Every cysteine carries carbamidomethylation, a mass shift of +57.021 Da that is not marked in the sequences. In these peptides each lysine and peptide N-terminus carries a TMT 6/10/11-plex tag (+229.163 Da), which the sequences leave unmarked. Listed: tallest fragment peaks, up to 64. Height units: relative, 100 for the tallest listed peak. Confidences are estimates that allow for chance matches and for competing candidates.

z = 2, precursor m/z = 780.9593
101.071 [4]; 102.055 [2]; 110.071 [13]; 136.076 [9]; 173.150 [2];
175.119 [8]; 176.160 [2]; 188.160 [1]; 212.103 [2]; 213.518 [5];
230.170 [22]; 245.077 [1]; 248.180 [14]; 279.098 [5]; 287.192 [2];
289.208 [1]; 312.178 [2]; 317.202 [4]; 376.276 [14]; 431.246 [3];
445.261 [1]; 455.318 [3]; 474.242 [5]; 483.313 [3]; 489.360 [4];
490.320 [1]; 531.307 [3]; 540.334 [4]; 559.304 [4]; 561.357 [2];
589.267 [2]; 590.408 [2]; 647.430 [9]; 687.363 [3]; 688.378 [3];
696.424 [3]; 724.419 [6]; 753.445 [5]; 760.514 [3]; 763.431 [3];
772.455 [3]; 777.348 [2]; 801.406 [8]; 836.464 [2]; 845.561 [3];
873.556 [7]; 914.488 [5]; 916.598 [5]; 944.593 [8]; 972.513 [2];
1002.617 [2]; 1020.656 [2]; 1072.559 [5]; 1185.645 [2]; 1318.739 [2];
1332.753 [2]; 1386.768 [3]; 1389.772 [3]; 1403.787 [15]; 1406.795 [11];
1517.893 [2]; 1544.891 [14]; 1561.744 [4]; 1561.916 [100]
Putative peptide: SNQQNLGTIK, 99%
Formula: C61[13C]8H119N17[15N]2O21; Monoisotopic mass: 1559.9037 Da; Error: +0.2 ppm; Backbone bonds with an ion: 9 of 9; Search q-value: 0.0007; Protein: Ribonucleoside-diphosphate reductase large subunit (RRM1, P23921); Protein's organism: Homo sapiens
Ions assigned: 101.071 = imm. Q, 230.170 = whole tag, 289.208 = a1, 317.202 = b1, 376.276 = y1, 431.246 = b2, 489.360 = y2, 531.307 = a3, 559.304 = b3, 590.408 = y3, 647.430 = y4, 687.363 = b4, 760.514 = y5, 801.406 = b5, 914.488 = b6, 1002.617 = y7, 1072.559 = b8, 1185.645 = b9

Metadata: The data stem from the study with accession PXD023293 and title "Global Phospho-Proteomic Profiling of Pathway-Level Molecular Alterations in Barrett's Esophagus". The sample material stems from Homo sapiens. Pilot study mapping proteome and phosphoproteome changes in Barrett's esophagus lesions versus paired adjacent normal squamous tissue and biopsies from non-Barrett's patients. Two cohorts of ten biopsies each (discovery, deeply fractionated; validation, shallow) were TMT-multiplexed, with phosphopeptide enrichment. Sample conditions: material: esophageal biopsy; multiplexed: Barrett's esophagus, paired adjacent normal and non-Barrett's control biopsies. Peptides were generated by digestion with trypsin. Spectra were acquired on Q Exactive HF-X. The software merged each recognised isotope cluster into one peak at charge 1.